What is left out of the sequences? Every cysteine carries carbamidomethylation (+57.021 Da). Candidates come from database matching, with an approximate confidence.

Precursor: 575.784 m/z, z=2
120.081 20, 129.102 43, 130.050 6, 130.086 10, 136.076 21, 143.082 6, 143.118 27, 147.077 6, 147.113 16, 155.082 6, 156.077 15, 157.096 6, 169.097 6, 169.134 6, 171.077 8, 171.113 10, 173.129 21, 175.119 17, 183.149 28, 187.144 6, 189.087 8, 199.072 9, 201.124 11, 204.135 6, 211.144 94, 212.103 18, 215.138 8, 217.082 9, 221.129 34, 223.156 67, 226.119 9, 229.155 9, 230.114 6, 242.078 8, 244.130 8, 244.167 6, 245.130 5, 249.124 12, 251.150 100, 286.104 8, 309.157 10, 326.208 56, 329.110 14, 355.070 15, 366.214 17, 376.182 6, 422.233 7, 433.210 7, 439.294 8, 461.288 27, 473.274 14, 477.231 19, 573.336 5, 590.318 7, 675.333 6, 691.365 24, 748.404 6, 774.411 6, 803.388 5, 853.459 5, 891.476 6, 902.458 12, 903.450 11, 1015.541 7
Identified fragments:
  147.11 y(1) +K
  376.18 y(3) +ND
  477.23 y(4) +T
  590.32 y(5) +I
  691.37 y(6) +T
  891.48 y(8) +SI
  129.10 y(1)-H2O
  130.09 y(1)-NH3
  244.13 y(2)-H2O
  242.08 b(2)-H2O
  329.11 b(3)-H2O
Proposed peptides:
  (+43.01)-SESITITNDK: 40%

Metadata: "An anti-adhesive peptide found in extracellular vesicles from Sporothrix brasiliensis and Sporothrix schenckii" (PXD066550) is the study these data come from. The sample is from Sporothrix sp. enzyme=trypsin. Peptides were fragmented with HCD and the spectra were recorded on Orbitrap Exploris 480.